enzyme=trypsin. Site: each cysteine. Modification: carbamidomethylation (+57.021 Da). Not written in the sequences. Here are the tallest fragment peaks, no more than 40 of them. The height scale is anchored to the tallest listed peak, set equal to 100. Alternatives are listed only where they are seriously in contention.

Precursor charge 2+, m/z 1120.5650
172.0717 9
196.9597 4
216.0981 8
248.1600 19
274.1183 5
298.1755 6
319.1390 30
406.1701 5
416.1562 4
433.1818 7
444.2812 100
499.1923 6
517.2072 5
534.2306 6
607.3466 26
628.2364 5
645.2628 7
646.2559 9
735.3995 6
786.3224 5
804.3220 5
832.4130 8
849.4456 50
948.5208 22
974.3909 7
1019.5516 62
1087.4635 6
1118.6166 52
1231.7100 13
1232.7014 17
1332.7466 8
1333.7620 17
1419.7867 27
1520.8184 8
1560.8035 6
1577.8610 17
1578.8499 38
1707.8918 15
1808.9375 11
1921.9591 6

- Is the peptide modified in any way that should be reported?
  No, none to report.

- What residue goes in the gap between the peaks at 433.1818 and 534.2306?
  With a residue mass of 101.0477, threonine (T) matches the gap of 101.0488.

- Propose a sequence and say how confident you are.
  NGFNTEGTSTIVAVNQYPVTK
Confidence in the match: 99%

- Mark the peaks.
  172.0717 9 b2
196.9597 4 ?
216.0981 8 NT internal
248.1600 19 y2
274.1183 5 ?
298.1755 6 PVT internal
319.1390 30 b3
406.1701 5 NQY internal
416.1562 4 b4-NH3
433.1818 7 b4
444.2812 100 y4
499.1923 6 ?
517.2072 5 b5-NH3
534.2306 6 b5
607.3466 26 y5
628.2364 5 ?
645.2628 7 b6-H2O
646.2559 9 b6-NH3
735.3995 6 y6
786.3224 5 ?
804.3220 5 b8-NH3
832.4130 8 y7-NH3
849.4456 50 y7
948.5208 22 y8
974.3909 7 ?
1019.5516 62 y9
1087.4635 6 ?
1118.6166 52 y10
1231.7100 13 y11
1232.7014 17 ?
1332.7466 8 y12
1333.7620 17 ?
1419.7867 27 y13
1520.8184 8 y14
1560.8035 6 y15-NH3
1577.8610 17 y15
1578.8499 38 ?
1707.8918 15 ?
1808.9375 11 ?
1921.9591 6 y18

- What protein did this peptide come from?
  Piwi domain-containing protein (SMACR_08605, A0A8S8ZP79), residues 37 to 57.

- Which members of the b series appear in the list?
  b2, b3, b4 and b5.